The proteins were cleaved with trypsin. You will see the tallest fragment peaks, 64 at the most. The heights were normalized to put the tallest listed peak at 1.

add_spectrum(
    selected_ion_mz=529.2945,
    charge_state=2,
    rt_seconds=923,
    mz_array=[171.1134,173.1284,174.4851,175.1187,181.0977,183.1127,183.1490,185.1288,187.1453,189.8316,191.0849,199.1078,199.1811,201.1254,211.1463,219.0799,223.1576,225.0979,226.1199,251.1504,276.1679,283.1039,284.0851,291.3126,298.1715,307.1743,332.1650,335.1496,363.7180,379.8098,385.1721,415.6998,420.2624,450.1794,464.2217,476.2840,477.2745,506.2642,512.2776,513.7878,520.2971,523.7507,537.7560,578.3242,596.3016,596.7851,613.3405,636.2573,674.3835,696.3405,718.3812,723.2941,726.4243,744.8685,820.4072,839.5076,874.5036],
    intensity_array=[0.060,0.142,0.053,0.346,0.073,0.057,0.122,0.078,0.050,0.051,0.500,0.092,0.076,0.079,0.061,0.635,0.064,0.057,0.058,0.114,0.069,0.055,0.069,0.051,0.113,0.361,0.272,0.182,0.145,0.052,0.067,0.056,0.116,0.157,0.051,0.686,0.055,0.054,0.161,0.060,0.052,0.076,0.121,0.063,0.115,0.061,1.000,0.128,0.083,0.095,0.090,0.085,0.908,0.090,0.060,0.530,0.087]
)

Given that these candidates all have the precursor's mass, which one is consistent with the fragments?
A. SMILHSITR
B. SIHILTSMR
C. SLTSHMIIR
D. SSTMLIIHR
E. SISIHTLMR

Option A, SMILHSITR. Matched b and y ions stand at 11 for A, 2 for B, 2 for C, 1 for D and 3 for E.

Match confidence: 99%
Peak annotations:
ion	m/z
y1 +R	175.1187
y2 +T	276.1679
y4 +SI	476.2840
y5 +H	613.3405
y5²⁺	307.1743
y6 +L	726.4243
y6²⁺	363.7180
y7 +I	839.5076
y7²⁺	420.2624
b2 +SM	219.0799
b3 +I	332.1650
y5-H2O²⁺	298.1715
a2	191.0849
p-H2O²⁺	520.2971
int(SI-CO)	173.1284
int(SI-H2O)	183.1127
int(SI)	201.1254
int(LH-CO)	223.1576
int(HS)	225.0979
int(LH)	251.1504